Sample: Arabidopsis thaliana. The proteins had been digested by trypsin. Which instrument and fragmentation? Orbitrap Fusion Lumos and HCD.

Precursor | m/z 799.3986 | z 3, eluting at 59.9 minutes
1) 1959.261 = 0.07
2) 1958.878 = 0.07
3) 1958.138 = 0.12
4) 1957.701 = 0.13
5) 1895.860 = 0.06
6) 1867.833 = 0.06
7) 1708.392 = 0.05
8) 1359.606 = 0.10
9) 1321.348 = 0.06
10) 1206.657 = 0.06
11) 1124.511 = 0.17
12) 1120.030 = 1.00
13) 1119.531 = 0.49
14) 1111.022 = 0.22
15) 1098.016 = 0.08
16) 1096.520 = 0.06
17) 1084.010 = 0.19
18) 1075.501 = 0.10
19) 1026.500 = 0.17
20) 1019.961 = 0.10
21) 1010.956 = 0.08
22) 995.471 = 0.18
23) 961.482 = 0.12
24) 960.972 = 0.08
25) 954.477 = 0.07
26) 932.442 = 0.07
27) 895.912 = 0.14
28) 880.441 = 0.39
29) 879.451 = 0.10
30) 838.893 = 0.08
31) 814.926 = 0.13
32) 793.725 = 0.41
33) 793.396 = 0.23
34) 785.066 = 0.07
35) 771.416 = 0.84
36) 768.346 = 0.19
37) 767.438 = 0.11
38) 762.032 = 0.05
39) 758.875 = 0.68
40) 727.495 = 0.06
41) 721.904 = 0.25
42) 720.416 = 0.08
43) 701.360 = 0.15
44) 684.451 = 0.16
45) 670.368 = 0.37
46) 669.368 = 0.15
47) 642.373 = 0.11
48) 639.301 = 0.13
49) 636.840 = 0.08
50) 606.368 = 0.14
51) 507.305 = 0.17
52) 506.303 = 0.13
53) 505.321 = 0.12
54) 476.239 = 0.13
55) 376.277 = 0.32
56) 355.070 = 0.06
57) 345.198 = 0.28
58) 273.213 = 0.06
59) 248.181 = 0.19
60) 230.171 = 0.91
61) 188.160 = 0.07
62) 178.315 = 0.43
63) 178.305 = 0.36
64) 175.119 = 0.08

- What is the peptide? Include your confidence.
  (tmt)-DMYEFK(tmt)EDC(cam)NTEK(tmt)
Assignment confidence: very high
Could also be: none found

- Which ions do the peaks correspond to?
  tag ion (230.171), b1 (345.198), y1 (376.277), b2 (476.239), y2 (505.321), y3 (606.368), b6²⁺ (636.840), b3 (639.301), b7²⁺ (701.360), y4 (720.416), b8²⁺ (758.875), b4 (768.346), parent-H2O³⁺ (793.396), parent-NH3³⁺ (793.725), y9²⁺ (814.926), b9²⁺ (838.893), y10²⁺ (879.451), y5 (880.441), b10²⁺ (895.912), y11²⁺ (960.972), y11²⁺ 13C (961.482), y6 (995.471), b12²⁺ (1010.956), y12²⁺ (1026.500), y7 (1124.511)

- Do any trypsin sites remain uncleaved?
  Yes: after K6 (1 in all).

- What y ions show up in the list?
  y1, y2, y3, y4, y5, y6, y7, y9, y10, y11 and y12.

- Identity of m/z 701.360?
  m/z 701.360 corresponds to b7²⁺, i.e. the first 7 residues (DMYEFKE), charge 2+.

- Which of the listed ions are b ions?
  b1, b2, b3, b4, b6, b7, b8, b9, b10 and b12.